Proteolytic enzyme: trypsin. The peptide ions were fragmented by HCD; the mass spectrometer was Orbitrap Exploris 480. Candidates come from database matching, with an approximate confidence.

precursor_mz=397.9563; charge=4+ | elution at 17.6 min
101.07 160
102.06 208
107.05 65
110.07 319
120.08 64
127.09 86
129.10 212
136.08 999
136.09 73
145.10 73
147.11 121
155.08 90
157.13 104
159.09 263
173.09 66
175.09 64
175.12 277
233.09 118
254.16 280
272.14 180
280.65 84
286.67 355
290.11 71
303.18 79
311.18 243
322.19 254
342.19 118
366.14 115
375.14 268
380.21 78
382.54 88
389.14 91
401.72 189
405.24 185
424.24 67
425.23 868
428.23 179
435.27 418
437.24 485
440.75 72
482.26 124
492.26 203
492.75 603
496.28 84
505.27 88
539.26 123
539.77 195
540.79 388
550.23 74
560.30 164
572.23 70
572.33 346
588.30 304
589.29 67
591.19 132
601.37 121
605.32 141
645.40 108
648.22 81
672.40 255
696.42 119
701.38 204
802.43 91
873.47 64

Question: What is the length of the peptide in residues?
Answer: 13 residues.

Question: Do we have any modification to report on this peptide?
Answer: No.

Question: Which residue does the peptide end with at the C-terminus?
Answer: Arginine, written R.

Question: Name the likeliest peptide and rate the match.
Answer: {"RPGNYQATEHLFR": "99%"}

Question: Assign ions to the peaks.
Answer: 101.07 immonium Q, 102.06 immonium E, 110.07 immonium H, 120.08 immonium F, 127.09 int(PG-CO), 136.08 immonium Y, 145.10 int(AT-CO), 155.08 int(PG), 173.09 int(AT), 175.12 y1, 254.16 b2, 286.67 y4^2+, 311.18 b3, 322.19 y2, 342.19 y5-H2O^2+, 401.72 y6^2+, 425.23 b4, 428.23 y7-H2O^2+, 435.27 y3, 437.24 y7^2+, 492.26 y8-H2O^2+, 492.75 y8-NH3^2+, 560.30 a5, 572.33 y4, 588.30 b5, 701.38 y5, 802.43 y6, 873.47 y7

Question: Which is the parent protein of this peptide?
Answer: MBL fold metallo-hydrolase (C3Y92_04225, A0A4P6HKR1, Solidesulfovibrio carbinolicus), residues 173 to 185.